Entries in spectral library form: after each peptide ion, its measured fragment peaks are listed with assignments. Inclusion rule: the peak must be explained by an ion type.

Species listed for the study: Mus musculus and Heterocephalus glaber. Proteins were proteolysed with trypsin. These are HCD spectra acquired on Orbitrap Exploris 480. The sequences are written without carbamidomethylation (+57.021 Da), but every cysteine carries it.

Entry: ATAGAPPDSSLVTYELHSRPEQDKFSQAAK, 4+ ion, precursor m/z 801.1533
-----
129.066   26 int(AG)
129.102   21 y_1-18
136.076   33 imm(Y)
145.097   64 y_3^2
147.114   19 y_1
155.082   98 b_2-18
173.092   84 b_2
200.103   39 int(QA)
213.087   27 int(PD)
226.119   76 b_3-18
230.115   53 int(TAG)
271.141   22 int(QAA)
273.156   27 a_4
283.141   91 b_4-18
289.189   24 y_3
301.151   139 b_4
310.141   26 int(PPD)
326.183   42 y_6^2
344.196   64 a_5
354.179   132 b_5-18
372.188   107 b_5
484.205   19 int(PPDSS)
500.238   20 int(PDSSL)
504.278   29 y_5
581.301   32 y_15^3
597.288   32 int(PPDSSL)
651.349   22 y_6
678.680   19 y_17^3
684.339   45 b_20^3
746.385   47 y_13^2
779.438   61 y_7
814.913   75 y_14^2
841.094   29 y_22^3
871.448   53 y_15^2
911.790   135 y_24^3
935.979   35 y_16^2
944.142   999 y_25^3
1017.508   57 y_17^2
1068.036   135 y_18^2
1117.569   100 y_19^2
1174.107   32 y_20^2
1217.630   27 y_21^2
1248.618   21 y_11
1261.154   50 y_22^2
1318.673   63 y_23^2
1367.185   110 y_24^2
-----
Probability correct: 99%

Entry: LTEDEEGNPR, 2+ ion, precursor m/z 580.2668
-----
187.145   318 a_2
215.139   208 b_2
272.173   288 y_2
443.237   475 y_4
572.279   421 y_5
701.324   533 y_6
816.348   881 y_7
945.395   999 y_8
1046.427   255 y_9
-----
Probability correct: 99%

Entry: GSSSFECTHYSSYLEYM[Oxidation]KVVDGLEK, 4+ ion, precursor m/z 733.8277
-----
110.072   250 imm(H)
117.066   412 a_2
120.081   869 imm(F)
129.102   999 y_1-18
130.087   277 y_1-17
136.076   928 imm(Y)
145.061   621 b_2
147.113   414 y_1
214.083   461 b_3-18
258.146   530 y_2-18
276.157   178 y_2
446.263   746 y_4
517.781   204 y_9^2
561.285   287 y_5
599.310   178 y_10^2
660.359   503 y_6
759.433   702 y_7
780.029   258 y_19^3
780.362   581 y_19^3 isotope
887.517   568 y_8
888.940   300 y_15^2
901.080   182 y_22^3
-----
Probability correct: 90%

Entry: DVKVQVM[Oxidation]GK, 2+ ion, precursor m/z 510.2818
-----
129.102   999 y_1-18
130.088   98 y_1-17
147.114   191 y_1
187.108   439 a_2
204.136   93 y_2
351.168   135 y_3
371.237   226 y_7-64^2
386.238   75 y_4-64
394.721   98 y_7-17^2
403.235   503 y_7^2
424.262   74 b_4-18
442.265   107 b_4
450.242   150 y_4
452.771   92 y_8^2
478.283   235 p-64^2
514.300   92 y_5-64
561.269   76 y_5-17
578.295   195 y_5
613.367   390 y_6-64
677.366   450 y_6
741.464   175 y_7-64
805.462   246 y_7
-----
Probability correct: 99%

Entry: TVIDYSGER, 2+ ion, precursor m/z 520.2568
-----
136.076   42 imm(Y)
173.129   897 a_2
175.119   51 y_1
187.072   21 int(GE)
201.123   301 b_2
229.118   51 int(ID)
344.153   22 y_3-17
361.186   39 y_3
431.193   32 y_4-17
448.214   116 y_4
594.257   36 y_5-17
611.278   499 y_5
709.280   27 y_6-17
726.305   596 y_6
822.367   27 y_7-17
839.389   999 y_7
938.459   37 y_8
-----
Probability correct: 99%

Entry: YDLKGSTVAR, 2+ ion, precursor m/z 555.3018
-----
136.076   126 imm(Y)
158.093   27 y_1-17
175.120   89 y_1
201.123   48 int(TV)
242.186   71 int(LK)
251.104   64 a_2
279.098   221 b_2
359.717   210 y_7^2
416.257   127 y_8^2
446.276   35 y_4
473.770   99 y_9^2
533.302   110 y_5
546.301   59 p-18^2
572.315   39 y_6-18
590.326   999 y_6
718.422   399 y_7
946.535   55 y_9
-----
Probability correct: 99%